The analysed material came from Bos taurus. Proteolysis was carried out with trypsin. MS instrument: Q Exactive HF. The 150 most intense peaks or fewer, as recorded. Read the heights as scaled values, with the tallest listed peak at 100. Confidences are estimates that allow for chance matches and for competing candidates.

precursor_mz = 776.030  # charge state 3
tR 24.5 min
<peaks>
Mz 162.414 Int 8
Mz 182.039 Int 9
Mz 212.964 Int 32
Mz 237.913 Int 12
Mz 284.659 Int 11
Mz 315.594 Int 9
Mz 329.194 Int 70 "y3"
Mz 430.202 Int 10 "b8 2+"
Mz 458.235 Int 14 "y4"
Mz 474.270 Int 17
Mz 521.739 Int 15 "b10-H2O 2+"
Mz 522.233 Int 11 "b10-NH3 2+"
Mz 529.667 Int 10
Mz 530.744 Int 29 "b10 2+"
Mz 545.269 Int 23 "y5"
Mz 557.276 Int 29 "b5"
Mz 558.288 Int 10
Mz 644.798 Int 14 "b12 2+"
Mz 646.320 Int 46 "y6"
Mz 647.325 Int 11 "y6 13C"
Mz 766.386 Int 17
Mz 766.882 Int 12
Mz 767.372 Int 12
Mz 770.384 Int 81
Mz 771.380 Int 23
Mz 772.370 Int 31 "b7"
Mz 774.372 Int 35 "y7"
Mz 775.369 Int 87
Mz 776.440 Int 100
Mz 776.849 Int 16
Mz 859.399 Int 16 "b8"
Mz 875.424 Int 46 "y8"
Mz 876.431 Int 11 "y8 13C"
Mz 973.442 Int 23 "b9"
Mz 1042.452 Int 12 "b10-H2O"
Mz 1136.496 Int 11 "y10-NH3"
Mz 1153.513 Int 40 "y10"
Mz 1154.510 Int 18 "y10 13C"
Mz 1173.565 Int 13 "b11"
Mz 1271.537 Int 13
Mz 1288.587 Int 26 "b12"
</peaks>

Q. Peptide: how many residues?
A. 21 amino acid residues.

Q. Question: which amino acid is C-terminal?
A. R, arginine.

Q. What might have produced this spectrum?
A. RGQSQSQSNSLDYTQTSEPGR, probability 0.99

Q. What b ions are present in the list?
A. b5, b7, b8, b9, b10, b11 and b12.

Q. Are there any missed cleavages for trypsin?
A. The chain stayed uncut after R1, which makes 1.

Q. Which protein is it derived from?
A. Regulator of microtubule dynamics protein 3 (RMDN3, Q1JQC5), residues 41 to 61.